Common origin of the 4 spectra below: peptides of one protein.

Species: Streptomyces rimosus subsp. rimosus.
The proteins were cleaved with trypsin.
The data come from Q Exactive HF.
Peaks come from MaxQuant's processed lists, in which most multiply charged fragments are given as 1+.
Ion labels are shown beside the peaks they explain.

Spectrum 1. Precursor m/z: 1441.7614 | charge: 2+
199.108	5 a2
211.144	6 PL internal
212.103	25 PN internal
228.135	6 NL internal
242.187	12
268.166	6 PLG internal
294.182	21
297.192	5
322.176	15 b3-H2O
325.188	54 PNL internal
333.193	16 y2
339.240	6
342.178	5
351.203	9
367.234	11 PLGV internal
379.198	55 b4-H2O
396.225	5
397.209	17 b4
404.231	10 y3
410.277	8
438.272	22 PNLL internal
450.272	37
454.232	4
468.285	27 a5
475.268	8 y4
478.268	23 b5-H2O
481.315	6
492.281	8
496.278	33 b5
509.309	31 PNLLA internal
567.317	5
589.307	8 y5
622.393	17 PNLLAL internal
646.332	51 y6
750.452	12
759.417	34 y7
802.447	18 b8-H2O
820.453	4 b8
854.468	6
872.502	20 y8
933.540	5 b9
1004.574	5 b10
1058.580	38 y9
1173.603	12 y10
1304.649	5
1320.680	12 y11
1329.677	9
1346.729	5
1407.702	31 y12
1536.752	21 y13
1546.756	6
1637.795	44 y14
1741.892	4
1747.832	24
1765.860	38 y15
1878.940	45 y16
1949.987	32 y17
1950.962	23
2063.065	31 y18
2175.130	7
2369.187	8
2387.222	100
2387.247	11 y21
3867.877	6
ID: EPLGVPNLLALQTESFDWLLGNAAWK (very high)

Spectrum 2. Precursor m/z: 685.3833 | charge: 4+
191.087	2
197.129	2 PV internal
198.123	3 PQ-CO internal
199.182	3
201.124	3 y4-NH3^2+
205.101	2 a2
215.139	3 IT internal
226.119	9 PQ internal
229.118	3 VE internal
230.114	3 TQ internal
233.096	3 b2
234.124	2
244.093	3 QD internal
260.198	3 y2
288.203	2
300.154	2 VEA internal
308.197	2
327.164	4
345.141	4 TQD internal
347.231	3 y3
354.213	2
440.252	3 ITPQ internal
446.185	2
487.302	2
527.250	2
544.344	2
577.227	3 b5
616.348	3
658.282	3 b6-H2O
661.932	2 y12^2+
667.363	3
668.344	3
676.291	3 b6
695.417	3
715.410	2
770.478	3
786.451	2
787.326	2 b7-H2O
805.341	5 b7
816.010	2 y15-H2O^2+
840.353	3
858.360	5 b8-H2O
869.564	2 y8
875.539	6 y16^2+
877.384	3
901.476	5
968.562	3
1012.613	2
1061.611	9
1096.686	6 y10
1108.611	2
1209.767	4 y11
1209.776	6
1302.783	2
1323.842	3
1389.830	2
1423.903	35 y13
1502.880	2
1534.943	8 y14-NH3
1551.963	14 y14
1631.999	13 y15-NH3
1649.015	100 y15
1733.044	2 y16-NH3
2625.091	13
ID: MTTQDVEAITPQTLINIRPVVASIK (very high)

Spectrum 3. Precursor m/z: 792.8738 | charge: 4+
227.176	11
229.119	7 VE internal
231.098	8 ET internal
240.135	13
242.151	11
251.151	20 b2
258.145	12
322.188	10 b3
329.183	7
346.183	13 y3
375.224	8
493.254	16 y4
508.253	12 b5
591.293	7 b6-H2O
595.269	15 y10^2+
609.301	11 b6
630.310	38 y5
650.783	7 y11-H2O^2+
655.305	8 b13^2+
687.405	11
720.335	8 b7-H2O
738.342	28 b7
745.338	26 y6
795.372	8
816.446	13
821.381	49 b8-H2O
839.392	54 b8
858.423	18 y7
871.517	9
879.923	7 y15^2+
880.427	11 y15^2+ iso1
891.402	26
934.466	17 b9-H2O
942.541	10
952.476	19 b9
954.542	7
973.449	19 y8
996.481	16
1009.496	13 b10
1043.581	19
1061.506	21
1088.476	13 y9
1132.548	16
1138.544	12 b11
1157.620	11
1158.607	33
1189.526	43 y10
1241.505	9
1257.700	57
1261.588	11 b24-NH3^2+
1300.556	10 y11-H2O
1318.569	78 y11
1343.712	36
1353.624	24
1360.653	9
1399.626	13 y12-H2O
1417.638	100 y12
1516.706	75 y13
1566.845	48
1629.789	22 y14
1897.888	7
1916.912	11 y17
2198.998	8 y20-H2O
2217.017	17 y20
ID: LHAGETETIGENGTEIVVETDDIDHFGNR (very high)

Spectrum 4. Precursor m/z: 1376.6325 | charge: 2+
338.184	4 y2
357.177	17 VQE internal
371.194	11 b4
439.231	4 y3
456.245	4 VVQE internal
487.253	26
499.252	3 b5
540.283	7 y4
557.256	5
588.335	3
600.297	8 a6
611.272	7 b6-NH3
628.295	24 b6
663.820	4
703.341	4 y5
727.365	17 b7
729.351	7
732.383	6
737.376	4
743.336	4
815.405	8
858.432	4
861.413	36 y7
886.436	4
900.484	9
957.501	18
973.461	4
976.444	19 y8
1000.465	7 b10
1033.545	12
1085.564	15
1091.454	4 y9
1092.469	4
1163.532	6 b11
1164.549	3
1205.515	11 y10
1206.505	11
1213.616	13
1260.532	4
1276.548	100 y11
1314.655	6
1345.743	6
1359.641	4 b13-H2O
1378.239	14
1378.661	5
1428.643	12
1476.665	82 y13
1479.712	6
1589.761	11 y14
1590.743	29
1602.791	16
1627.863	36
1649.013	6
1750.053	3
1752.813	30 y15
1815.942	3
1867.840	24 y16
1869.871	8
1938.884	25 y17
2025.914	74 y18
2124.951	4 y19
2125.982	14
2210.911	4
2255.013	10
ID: DGVVQEVSADYITVANDDGTYTTYR (very high)

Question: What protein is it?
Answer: DNA-directed RNA polymerase subunit beta (rpoB, A0ABY3Z409).

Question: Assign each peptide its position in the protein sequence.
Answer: EPLGVPNLLALQTESFDWLLGNAAWK (30-55), LHAGETETIGENGTEIVVETDDIDHFGNR (334-362), MTTQDVEAITPQTLINIRPVVASIK (390-414), DGVVQEVSADYITVANDDGTYTTYR (633-657).

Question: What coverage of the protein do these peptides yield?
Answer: That is 105 of 1160 residues, so 9%.